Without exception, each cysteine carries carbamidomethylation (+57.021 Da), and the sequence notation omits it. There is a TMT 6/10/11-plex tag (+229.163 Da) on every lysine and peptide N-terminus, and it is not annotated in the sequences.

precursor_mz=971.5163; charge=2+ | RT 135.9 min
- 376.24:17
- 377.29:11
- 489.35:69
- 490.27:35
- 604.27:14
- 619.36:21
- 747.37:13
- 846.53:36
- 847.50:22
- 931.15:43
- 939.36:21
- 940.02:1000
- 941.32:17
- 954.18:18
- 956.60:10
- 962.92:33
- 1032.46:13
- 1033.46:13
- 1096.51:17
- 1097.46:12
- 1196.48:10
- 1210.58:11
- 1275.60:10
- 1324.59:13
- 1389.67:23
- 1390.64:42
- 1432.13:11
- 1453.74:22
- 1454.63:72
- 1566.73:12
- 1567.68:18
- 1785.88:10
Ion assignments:
  376.24 y(1)
  489.35 y(2)
  846.53 y(5)
  490.27 b(2)
  619.36 b(3)
  747.37 b(4)
  1096.51 b(7)
  1453.74 b(10)
  1566.73 b(11)
  847.50 y(5) 13C
  1097.46 b(7) 13C
Putative peptide: FLEQSM(+15.99)DIEDLK (90%)
Elemental formula: C80[13C]8H142N16[15N]2O28S
Error: +0.5 ppm
Intensity explained: 16%
Stretches of unproven order: F1-L2, S5-D7, I8-D10

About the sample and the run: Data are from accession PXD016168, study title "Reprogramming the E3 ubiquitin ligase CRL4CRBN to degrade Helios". Source species: Homo sapiens. Recorded for this sample: run type: fraction series; strain: Jurkat; material: cells; health: T-cell acute lymphoblastic leukemia cell line; time: 4 hours; tmt channels: vehicle (DMSO) x3, ALV1 1 µM, ALV2 1 µM; fraction: 4. Digestion enzyme: trypsin. Peptides were fragmented with CID and the spectra were recorded on Orbitrap Fusion Lumos. Fragment masses are of low resolution, good to about 0.5 m/z.